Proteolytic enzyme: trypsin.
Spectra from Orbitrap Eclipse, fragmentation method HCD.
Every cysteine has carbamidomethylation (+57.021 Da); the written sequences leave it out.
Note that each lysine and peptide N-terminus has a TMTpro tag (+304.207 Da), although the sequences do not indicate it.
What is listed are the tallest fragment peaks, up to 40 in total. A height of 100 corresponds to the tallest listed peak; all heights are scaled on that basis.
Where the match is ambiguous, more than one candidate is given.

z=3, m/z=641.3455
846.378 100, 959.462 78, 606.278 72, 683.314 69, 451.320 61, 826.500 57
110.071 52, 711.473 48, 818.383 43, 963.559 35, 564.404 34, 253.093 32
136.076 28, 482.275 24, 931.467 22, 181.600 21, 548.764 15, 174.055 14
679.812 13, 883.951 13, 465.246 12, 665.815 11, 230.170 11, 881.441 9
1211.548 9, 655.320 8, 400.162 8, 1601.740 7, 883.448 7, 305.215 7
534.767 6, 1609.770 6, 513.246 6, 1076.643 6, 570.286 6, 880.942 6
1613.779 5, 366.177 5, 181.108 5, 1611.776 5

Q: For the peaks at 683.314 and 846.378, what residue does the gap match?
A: That is a gap of 163.064, so it matches tyrosine (Y) (residue mass 163.063).

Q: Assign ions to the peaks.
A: 451.32 y_1; 564.40 y_2; 711.47 y_3; 826.50 y_4; 963.56 y_5; 1076.64 y_6; 465.25 b_1; 683.31 b_2; 846.38 b_3; 959.46 b_4; 548.76 b_5 2+; 1211.55 b_6; 606.28 b_6 2+; 679.81 b_7 2+; 655.32 a_2; 818.38 a_3; 931.47 a_4; 253.09 internal-HD; 366.18 internal-IHD; 400.16 internal-HDF; 513.25 internal-IHDF; 110.07 immonium H; 136.08 immonium Y; 305.22 whole tag

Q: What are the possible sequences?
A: CW(+31.99)YIHDFLK
How sure: 0.90

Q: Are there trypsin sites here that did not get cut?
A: Missed sites: 0.

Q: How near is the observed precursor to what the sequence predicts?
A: The computed m/z is 641.3424; the error is therefore +4.9 ppm.

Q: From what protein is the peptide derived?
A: Ubiquitin-fold modifier-conjugating enzyme 1 (Ufc1, Q9CR09), residues 69 to 77.

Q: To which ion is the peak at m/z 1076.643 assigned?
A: Assignment for m/z 1076.643: y_6, i.e. the last 6 residues (IHDFLK), charge 1+.